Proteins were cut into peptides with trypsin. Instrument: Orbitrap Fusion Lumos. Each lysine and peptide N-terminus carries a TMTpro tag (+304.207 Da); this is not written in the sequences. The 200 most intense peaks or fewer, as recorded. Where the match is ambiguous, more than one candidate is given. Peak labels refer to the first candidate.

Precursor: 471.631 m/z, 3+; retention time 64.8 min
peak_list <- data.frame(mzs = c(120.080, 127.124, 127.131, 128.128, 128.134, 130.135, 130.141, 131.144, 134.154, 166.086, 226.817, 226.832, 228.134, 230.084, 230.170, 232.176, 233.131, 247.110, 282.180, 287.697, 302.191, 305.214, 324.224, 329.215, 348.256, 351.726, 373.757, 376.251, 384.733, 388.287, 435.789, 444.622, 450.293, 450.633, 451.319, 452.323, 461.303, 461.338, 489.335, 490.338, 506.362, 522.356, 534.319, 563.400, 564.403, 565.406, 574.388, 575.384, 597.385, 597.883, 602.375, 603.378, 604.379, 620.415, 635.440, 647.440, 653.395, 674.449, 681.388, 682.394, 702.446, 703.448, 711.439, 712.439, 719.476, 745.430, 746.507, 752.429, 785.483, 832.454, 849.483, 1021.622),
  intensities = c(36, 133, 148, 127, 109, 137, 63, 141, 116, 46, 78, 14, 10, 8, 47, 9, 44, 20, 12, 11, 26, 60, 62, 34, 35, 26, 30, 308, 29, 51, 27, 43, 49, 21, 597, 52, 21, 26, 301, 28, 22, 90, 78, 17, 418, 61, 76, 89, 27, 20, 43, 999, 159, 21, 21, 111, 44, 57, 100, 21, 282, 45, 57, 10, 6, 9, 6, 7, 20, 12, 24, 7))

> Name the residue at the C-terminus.
K = lysine.

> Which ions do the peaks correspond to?
127.124 tag reporter, 127.131 tag reporter, 128.128 tag reporter, 128.134 tag reporter, 130.135 tag reporter, 130.141 tag reporter, 131.144 tag reporter, 134.154 tag reporter, 228.134 internal LN, 247.110 internal VM[+15.9949], 305.214 tag ion, 348.256 a1, 376.251 b1, 451.319 y1, 452.323 y1 isotope, 461.338 a2, 489.335 b2, 490.338 b2 isotope, 564.403 y2, 565.406 y2 isotope, 575.384 a3, 603.378 b3, 604.379 b3 isotope, 647.440 y3-CH4SO, 674.449 a4, 702.446 b4, 703.448 b4 isotope, 711.439 y3, 712.439 y3 isotope, 746.507 y4-CH4SO, 785.483 b5-CH4SO, 832.454 b5-NH3, 849.483 b5

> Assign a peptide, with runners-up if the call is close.
ALNVM[+15.9949]LK, probability 0.99

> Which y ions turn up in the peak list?
y1, y2 and y3.

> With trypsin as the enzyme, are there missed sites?
Zero missed sites.